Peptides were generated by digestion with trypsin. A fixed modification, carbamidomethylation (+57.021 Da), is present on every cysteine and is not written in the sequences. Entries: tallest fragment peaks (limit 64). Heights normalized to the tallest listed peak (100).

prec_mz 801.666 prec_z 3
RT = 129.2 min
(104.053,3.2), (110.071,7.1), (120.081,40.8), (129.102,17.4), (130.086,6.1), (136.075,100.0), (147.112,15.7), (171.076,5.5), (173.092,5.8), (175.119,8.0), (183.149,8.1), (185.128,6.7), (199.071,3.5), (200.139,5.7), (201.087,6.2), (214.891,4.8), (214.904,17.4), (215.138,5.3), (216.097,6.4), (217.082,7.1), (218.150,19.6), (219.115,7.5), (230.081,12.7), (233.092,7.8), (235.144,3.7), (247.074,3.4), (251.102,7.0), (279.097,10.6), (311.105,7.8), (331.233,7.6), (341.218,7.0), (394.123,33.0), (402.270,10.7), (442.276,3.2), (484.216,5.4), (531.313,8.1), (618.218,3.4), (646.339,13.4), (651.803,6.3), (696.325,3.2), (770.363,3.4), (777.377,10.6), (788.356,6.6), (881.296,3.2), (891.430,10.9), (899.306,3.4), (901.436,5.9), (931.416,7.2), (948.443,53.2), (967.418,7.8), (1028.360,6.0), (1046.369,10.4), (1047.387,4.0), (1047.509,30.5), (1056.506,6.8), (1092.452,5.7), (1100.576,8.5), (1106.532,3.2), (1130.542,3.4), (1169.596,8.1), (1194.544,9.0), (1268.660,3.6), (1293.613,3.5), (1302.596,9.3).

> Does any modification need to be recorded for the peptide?
Yes, specifically oxidation on M4 and oxidation on M11.

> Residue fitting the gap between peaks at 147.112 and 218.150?
A residue mass of 71.037, that of alanine (A), matches the observed gap of 71.038.

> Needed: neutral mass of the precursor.
Multiplying (m/z − 1.00728) by 3 gives a neutral mass of 2401.976 Da.

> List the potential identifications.
YDDM[+15.9949]SEAAFYM[+15.9949]VGNMDEAIAK
ID confidence: 0.99
Competing matches: none

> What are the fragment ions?
147.112 y1, 218.150 y2, 331.233 y3, 402.270 y4, 531.313 y5, 646.339 y6, 777.377 y7, 891.430 y8, 948.443 y9, 1047.509 y10, 1194.544 y11, 788.356 y14(2+), 279.097 b2, 394.123 b3, 899.306 b8, 1046.369 b9, 129.102 y1-H2O, 130.086 y1-NH3, 200.139 y2-H2O, 931.416 y9-NH3, 1130.542 y11-CH4SO, 1293.613 y12-CH4SO, 881.296 b8-H2O, 1028.360 b9-H2O, 251.102 a2, 173.092 int(EA-CO), 185.128 int(AI), 199.071 int(SE-H2O), 201.087 int(EA), 217.082 int(SE), 247.074 int(MD), 311.105 int(YM[+15.9949]), 104.053 immonium M, 120.081 immonium F, 136.075 immonium Y

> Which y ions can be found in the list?
y1, y2, y3, y4, y5, y6, y7, y8, y9, y10, y11 and y14.